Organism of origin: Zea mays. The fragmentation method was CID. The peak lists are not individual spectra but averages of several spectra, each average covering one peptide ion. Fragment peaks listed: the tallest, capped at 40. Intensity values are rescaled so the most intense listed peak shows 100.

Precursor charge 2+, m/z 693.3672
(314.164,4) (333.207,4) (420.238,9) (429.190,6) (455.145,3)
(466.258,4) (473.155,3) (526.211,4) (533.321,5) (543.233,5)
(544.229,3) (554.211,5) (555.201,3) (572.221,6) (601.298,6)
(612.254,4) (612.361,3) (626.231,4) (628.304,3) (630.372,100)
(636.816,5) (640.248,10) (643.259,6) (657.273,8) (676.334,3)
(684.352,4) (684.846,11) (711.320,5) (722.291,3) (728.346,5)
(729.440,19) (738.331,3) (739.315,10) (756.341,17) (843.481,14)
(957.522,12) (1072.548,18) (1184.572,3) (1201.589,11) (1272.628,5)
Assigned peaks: {"333.207": "y3", "420.238": "y4", "533.321": "y5", "630.372": "y6", "729.440": "y7", "843.481": "y8", "957.522": "y9", "1072.548": "y10", "1201.589": "y11", "601.298": "y11^2", "1272.628": "y12", "636.816": "y12^2", "314.164": "b3", "429.190": "b4", "543.233": "b5", "657.273": "b6", "756.341": "b7", "612.361": "y6-H2O", "1184.572": "y11-NH3", "628.304": "y12-NH3^2", "526.211": "b5-NH3", "640.248": "b6-NH3", "738.331": "b7-H2O", "739.315": "b7-NH3", "728.346": "a7", "684.352": "parent-H2O^2", "684.846": "parent-NH3^2", "473.155": "int EDNN", "544.229": "b5 13C"}
What it could be: {"LAEDNNVPLSSVK": "secure, 99%"}
Calculated mass: 1384.7198 Da
Explained intensity: 87%
Backbone bonds with an ion: 10 of 12
Residues the ladder does not order: S11-K13